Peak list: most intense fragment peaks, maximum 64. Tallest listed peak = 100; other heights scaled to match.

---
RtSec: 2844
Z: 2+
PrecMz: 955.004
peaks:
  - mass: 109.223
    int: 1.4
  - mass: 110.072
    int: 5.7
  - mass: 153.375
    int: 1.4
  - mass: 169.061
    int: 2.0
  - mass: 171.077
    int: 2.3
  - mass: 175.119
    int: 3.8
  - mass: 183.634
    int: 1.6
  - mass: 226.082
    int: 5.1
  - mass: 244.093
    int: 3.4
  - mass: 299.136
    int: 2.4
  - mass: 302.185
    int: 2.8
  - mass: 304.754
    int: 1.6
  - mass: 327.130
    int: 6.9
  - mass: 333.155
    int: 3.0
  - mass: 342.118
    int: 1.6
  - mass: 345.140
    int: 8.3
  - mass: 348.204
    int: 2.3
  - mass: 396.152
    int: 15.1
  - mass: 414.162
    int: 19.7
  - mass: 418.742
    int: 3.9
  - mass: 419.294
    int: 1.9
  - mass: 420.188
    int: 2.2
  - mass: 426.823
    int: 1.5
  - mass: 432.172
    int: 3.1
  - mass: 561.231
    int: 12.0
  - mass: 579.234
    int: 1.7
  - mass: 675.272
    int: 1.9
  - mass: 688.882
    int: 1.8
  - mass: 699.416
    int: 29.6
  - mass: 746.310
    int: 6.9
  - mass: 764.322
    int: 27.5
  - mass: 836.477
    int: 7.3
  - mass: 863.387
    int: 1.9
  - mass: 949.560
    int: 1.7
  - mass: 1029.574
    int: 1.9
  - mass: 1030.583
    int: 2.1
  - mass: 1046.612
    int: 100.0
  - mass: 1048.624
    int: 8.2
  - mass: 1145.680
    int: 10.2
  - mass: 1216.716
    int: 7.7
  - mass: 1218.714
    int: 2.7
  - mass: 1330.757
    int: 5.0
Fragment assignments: 175.12: y1 +R, 699.42: y6, 836.48: y7 +H, 949.56: y8 +L, 1046.61: y9 +P, 1145.68: y10 +V, 1216.72: y11 +A, 1330.76: y12 +N, 244.09: b3 +(fo)-ASG, 345.14: b4 +T, 432.17: b5 +S, 764.32: b8 +FNA, 863.39: b9 +V, 169.06: b2-H2O, 226.08: b3-H2O, 327.13: b4-H2O, 414.16: b5-H2O, 561.23: b6-H2O, 675.27: b7-H2O, 746.31: b8-H2O, 333.16: int. FNA, 348.20: int. PLH, 420.19: int. SFNA, 110.07: Imm-H
Assignment: (fo)-ASGTSFNAVPLHPNTVLR
How sure: probable
Modified residues: formylation on the N-terminus
Molecular formula: C84H133N25O26
Theoretical neutral mass: 1907.9854 Da
Matched intensity: 83%
Backbone bonds with an ion: 11 of 17
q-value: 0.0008
From protein: Zymogen granule membrane protein 16 (Zg16, Q8K0C5)
Position in protein: 123-140
Organism: Mus musculus
Precursor neutral mass: 1907.993 Da
Residues whose order the peaks leave open: A1-G3, P13-L17

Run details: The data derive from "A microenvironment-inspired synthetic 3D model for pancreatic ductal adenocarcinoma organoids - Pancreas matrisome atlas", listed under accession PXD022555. The sample material stems from Mus musculus. Recorded for this sample: strain: C57BL/6; material: pancreas; health: normal; extract: extracellular matrix proteins. The enzyme used for digestion was trypsin. Run on Q Exactive HF-X.